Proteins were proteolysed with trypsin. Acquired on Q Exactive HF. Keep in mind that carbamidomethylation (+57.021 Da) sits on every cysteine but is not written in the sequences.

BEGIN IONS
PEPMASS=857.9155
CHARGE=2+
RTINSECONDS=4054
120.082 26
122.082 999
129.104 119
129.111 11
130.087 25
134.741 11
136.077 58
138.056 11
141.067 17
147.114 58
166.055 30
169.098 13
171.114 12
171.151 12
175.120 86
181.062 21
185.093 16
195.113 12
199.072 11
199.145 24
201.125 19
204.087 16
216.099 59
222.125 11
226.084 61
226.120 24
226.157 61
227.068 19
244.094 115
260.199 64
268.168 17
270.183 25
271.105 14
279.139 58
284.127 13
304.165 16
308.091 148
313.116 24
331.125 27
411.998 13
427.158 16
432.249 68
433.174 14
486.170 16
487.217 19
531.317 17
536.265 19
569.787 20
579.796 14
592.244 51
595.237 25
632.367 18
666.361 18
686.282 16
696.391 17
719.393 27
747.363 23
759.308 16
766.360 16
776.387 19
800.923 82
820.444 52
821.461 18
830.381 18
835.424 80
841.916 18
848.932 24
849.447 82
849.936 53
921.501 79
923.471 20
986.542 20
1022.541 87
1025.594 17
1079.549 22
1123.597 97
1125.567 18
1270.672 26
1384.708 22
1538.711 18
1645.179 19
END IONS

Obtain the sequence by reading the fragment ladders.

Precursor record: m/z 857.9155 | charge 2+ | neutral mass 1713.816 Da.

y ladder, read from the C-terminal end, beginning with water plus a proton (19.018):
y1 147.114: +128.096 = K
y2 260.199: +113.085 = L/I
y4 432.249: +172.050 = a gap consistent with D + G
y5 531.317: +99.068 = V
y6 632.367: +101.050 = T
y7 719.393: +87.026 = S
y8 820.444: +101.051 = T
y9 921.501: +101.057 = T
y10 1022.541: +101.040 = T
y11 1123.597: +101.056 = T
y12 1270.672: +147.075 = F
y13 1384.708: +114.036 = N
Last y ion to whole peptide (MH+): 330.12 = a stretch of undetermined residues

b ladder as read from the N-terminus, with a proton (1.007) as the base:
b2 244.094: +243.087 = a gap consistent with D + Q, or E + N, or G + W
b3 331.125: +87.031 = S
b5 592.244: +261.119 = a gap consistent with F + N

Combined: {243.087}SNFTTTTSTV{172.050}LK. These steps give only the mass of each gap. Each L may be isoleucine.

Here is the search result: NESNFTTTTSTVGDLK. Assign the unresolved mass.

243.087 = NE (calculated 243.086)
172.050 = GD (calculated 172.048)
Calculated mass 1713.806 Da; observed 1713.816 Da.

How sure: confident
Labelled peaks: {"y1-H2O": 129.104, "b2": 244.094, "y11": 1123.597, "y10": 1022.541, "y9": 921.501, "y4": 432.249, "y2": 260.199, "b2-H2O": 226.084, "a2": 216.099, "y1": 147.114, "y8": 820.444, "b5": 592.244, "y7": 719.393, "b3": 331.125, "y12": 1270.672, "Imm-F": 120.082, "y1-NH3": 130.087, "b3-H2O": 313.116, "y13": 1384.708, "b2-NH3": 227.068, "y6": 632.367, "y5": 531.317, "b4-H2O": 427.158}